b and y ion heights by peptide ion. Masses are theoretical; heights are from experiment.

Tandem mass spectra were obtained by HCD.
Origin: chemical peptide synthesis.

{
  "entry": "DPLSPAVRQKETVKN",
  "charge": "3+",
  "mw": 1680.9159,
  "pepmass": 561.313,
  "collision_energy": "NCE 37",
  "mz_values": [133.061,213.087,261.156,326.171,360.224,413.203,461.272,551.322,586.841,590.314,635.367,661.857,678.883,718.409,735.425,1002.569],
  "intensity_values": [30.10,97.95,83.15,56.54,9.61,26.51,9.88,2.46,7.68,5.61,97.71,22.72,100.00,9.72,43.21,2.68],
  "ion": ["y1","b2","y2","b3","y3","b4","y4","y9++","y10++","y5","y11++","b12++","y12++","y6","y13++","y8"]
}

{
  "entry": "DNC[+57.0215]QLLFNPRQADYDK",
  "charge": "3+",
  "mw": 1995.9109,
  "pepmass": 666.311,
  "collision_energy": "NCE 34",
  "mz_values": [147.113,230.077,262.140,390.108,425.203,496.743,518.166,540.230,553.765,611.267,627.299,631.250,683.841,740.383,804.412,884.428,895.427,992.480,1106.522,1253.591,1366.675],
  "intensity_values": [59.67,55.13,38.82,38.79,58.84,39.16,8.69,10.23,43.38,4.86,98.14,8.04,100.00,70.61,18.97,12.84,5.15,47.02,29.13,25.66,9.59],
  "ion": ["y1","b2","y2","b3","y3","y8++","b4","y4","y9++","y5","y10++","b5","y11++","y12++","y13++","y14++","y7","y8","y9","y10","y11"]
}

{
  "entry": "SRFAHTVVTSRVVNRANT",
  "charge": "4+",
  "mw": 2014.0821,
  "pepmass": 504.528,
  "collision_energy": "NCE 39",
  "mz_values": [120.066,300.156,350.680,391.209,400.214,439.253,462.246,500.272,508.783,542.301,559.307,575.290,599.305,608.841,658.376,671.373,674.358,708.900,773.426,999.537],
  "intensity_values": [100.00,52.49,38.62,29.10,9.62,8.31,81.84,45.51,21.72,9.02,35.03,12.29,34.96,73.00,64.40,9.87,11.47,49.58,12.27,17.58],
  "ion": ["y1","b5++","b6++","b3","b7++","y12+++","b4","b9++","y9++","y15+++","y10++","y5","b5","y11++","y12++","b12++","y6","y13++","y7","b9"]
}

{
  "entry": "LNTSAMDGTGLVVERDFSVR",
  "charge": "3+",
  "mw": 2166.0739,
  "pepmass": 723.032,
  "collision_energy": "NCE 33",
  "mz_values": [175.119,228.134,329.182,508.288,618.292,638.854,689.378,717.889,775.402,840.922,876.441,919.957,970.481,1027.502],
  "intensity_values": [37.48,79.39,14.04,28.20,5.73,8.50,10.60,100.00,54.88,71.14,56.59,69.24,68.36,13.42],
  "ion": ["y1","b2","b3","y4","b6","y11++","y12++","y13++","y14++","y15++","y16++","y17++","y18++","y19++"]
}

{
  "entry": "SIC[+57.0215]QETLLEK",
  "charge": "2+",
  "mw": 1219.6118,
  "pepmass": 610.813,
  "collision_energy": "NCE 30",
  "mz_values": [147.113,201.123,276.155,361.154,389.239,489.213,502.324,510.755,567.297,603.371,732.414,860.472,1020.503],
  "intensity_values": [54.10,50.39,20.14,13.12,18.70,4.47,9.84,88.92,5.51,22.20,35.96,35.47,100.00],
  "ion": ["y1","b2","y2","b3","y3","b4","y4","y8++","y9++","y5","y6","y7","y8"]
}

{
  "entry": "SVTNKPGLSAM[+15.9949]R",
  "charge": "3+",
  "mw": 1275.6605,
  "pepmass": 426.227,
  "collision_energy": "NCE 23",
  "mz_values": [175.119,187.108,288.155,374.195,393.191,399.229,402.198,438.242,480.223,495.263,530.293,545.787,595.322,650.329,684.367,747.382],
  "intensity_values": [1.31,16.47,1.22,1.61,1.08,0.90,1.05,6.41,3.95,5.05,1.02,100.00,2.46,1.53,1.10,15.92],
  "ion": ["y1","b2","b3","y7++","y3","b8++","b4","y8++","y4","y9++","b5","y10++","y11++","y6","b7","y7"]
}

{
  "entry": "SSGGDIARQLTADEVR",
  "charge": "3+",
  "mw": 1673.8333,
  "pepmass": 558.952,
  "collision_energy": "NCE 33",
  "mz_values": [175.071,175.119,232.093,274.187,289.114,345.674,403.230,404.141,436.715,517.225,518.257,543.781,544.296,579.815,589.294,636.357,690.342,693.870,722.381,744.363,750.892,794.408,803.426,872.422,931.484,985.506],
  "intensity_values": [17.07,5.52,0.33,14.45,0.98,0.52,8.66,1.84,0.67,0.23,5.04,0.43,3.75,16.88,8.91,21.80,12.46,8.78,19.97,1.01,100.00,16.21,2.18,2.10,1.70,0.84],
  "ion": ["b2","y1","b3","y2","b4","y6++","y3","b5","b9++","b6","y4","b11++","y9++","y10++","y5","y11++","y6","y12++","y13++","b8","y14++","y15++","y7","b9","y8","b10"]
}

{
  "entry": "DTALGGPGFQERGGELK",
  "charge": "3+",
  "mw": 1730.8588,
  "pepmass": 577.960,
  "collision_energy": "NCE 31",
  "mz_values": [147.113,217.082,260.197,288.119,401.203,458.225,532.280,560.791,609.317,637.828,659.383,666.339,722.881,758.399,916.485,1063.553,1073.490],
  "intensity_values": [7.79,10.67,8.50,17.25,3.87,1.44,1.36,1.36,21.29,19.79,1.38,100.00,33.59,19.63,2.50,1.13,2.40],
  "ion": ["y1","b2","y2","b3","b4","b5","y9++","y10++","y11++","y12++","y6","y13++","y14++","y15++","y8","y9","b11"]
}

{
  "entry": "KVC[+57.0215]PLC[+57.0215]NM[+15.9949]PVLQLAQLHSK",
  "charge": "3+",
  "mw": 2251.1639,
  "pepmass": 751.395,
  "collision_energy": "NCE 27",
  "mz_values": [147.113,228.171,234.145,299.673,342.195,371.204,379.688,388.201,398.737,436.710,462.767,484.288,510.227,519.309,558.754,598.338,608.288,612.346,617.369,664.830,683.383,690.887,728.859,747.909,758.369,785.401,796.468,820.920,827.924,872.412,884.949,924.526,932.992,1010.020,1013.008,1019.447,1037.610,1053.536,1062.542,1136.679,1215.568,1233.731,1328.652,1456.711],
  "intensity_values": [6.26,6.06,16.55,2.69,1.61,16.66,2.79,44.60,4.50,8.64,5.16,12.27,92.04,18.96,10.78,14.32,39.48,17.97,36.04,23.40,64.55,5.50,14.60,2.82,16.10,13.94,56.05,5.76,3.45,28.64,2.23,58.59,28.52,4.22,12.60,58.01,100.00,1.87,4.25,7.87,14.01,41.89,7.89,2.71],
  "ion": ["y1","b2","y2","b5++","y6++","y3","b6++","b3","y7++","b7++","y8++","y4","b8++","y9++","b9++","b5","b10++","y5","y11++","b11++","y6","y12++","b12++","y13++","b6","b13++","y7","b14++","y14++","b7","b15++","y8","y16++","b17++","y17++","b8","y9","b18++","y18++","y10","b10","y11","b11","b12"]
}

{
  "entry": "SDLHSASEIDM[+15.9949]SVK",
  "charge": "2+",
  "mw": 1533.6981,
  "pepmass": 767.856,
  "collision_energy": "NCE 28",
  "mz_values": [147.113,246.181,333.213,453.209,480.249,528.236,540.241,595.276,610.285,611.278,666.827,698.310,708.360,724.340,827.353,837.402,924.434,940.437,995.471,1055.464,1082.503,1202.499,1219.562],
  "intensity_values": [19.26,11.39,13.60,66.75,26.34,5.72,32.93,12.82,93.85,18.65,54.39,6.26,10.84,10.31,10.21,7.06,41.21,10.09,36.11,20.89,100.00,4.84,9.28],
  "ion": ["y1","y2","y3","b4","y4","b10++","b5","y5","y11++","b6","y12++","b7","y6","y13++","b8","y7","y8","b9","y9","b10","y10","b11","y11"]
}

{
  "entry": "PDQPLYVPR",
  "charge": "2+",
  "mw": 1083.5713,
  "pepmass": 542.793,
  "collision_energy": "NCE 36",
  "mz_values": [175.119,213.087,272.172,341.146,371.240,372.724,438.198,534.303,647.388,714.346,744.440,872.499,987.526],
  "intensity_values": [4.34,28.76,18.31,19.91,10.30,2.87,0.84,17.44,14.32,0.52,100.00,14.89,19.85],
  "ion": ["y1","b2","y2","b3","y3","y6++","b4","y4","y5","b6","y6","y7","y8"]
}

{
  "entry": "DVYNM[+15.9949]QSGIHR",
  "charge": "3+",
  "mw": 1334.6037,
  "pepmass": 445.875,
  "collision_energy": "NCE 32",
  "mz_values": [156.593,175.119,215.103,241.645,285.161,312.178,349.191,422.708,425.262,479.730,482.283,561.261,569.315,697.374,844.409,958.452],
  "intensity_values": [4.75,99.61,39.65,3.37,4.53,66.06,2.78,17.91,16.32,17.16,68.07,8.38,100.00,62.50,14.40,3.70],
  "ion": ["y2++","y1","b2","y4++","y5++","y2","y6++","y7++","y3","y8++","y4","y9++","y5","y6","y7","y8"]
}

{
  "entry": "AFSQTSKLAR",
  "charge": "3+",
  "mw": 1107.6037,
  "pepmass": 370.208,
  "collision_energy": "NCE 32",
  "mz_values": [175.119,219.113,244.171,246.156,287.687,338.211,359.240,402.240,445.756,487.335,519.291,574.367,675.415,803.473,890.505],
  "intensity_values": [20.79,6.70,1.41,15.92,5.15,13.49,29.83,5.00,39.31,20.79,4.74,53.17,100.00,11.17,6.84],
  "ion": ["y1","b2","y4++","y2","y5++","y6++","y3","y7++","y8++","y4","y9++","y5","y6","y7","y8"]
}

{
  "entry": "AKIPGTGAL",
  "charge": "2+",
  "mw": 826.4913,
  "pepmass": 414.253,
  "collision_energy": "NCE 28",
  "mz_values": [132.102,200.139,203.139,260.160,313.187,313.223,348.706,361.208,410.276,418.230,467.298,515.282,568.345,625.367,628.366,696.404,756.461],
  "intensity_values": [62.99,56.30,21.68,4.49,2.77,46.85,2.52,5.88,2.76,5.78,1.25,100.00,4.52,30.76,23.19,34.38,2.59],
  "ion": ["y1","b2","y2","y3","b7++","b3","b8++","y4","b4","y5","b5","y6","b6","b7","y7","b8","y8"]
}